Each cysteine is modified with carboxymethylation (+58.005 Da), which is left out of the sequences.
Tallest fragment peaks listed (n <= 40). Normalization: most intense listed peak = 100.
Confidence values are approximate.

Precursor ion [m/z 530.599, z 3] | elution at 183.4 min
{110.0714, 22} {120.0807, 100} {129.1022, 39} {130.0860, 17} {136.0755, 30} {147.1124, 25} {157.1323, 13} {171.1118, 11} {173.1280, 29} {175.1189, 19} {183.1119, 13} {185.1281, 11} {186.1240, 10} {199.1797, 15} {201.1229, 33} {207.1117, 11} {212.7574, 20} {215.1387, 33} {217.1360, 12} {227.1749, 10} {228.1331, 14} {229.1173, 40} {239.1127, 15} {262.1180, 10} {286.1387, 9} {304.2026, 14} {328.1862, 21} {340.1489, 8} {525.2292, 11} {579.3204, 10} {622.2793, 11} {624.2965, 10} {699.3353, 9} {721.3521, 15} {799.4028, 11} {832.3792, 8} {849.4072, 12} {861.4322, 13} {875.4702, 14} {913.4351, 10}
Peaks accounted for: y1 = 147.11 | y5 = 622.28 | y6 = 721.35 | y7 = 849.41 | y1-H2O = 129.10 | y1-NH3 = 130.09 | y7-NH3 = 832.38 | b3-NH3 = 340.15 | b5-H2O = 525.23 | b6-H2O = 624.30
Top candidate: QDLADVVQVCEGKK
Confidence: 90%
Other possibilities: none in contention
Modifications: only the fixed ones
Calculated mass: 1588.7767 Da
Explained intensity: 21%
Bond coverage: 4 of 13
Neutral mass: 1588.775 Da

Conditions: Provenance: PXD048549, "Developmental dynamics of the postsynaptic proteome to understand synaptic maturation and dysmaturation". Species in the dataset: Callithrix jacchus and Mus musculus. Postsynaptic density purified by differential and sucrose gradient centrifugation; reduction, carboxymethylation, desalting, trypsin digestion; nano-LC C18 250 min gradient on Q Exactive HF-X, positive mode, top-10 data-dependent acquisition, label-free quantification. Sample details: health: normal; time: adult; extract: postsynaptic density fraction. Proteolysis: trypsin. Instrument: Q Exactive HF-X, HCD.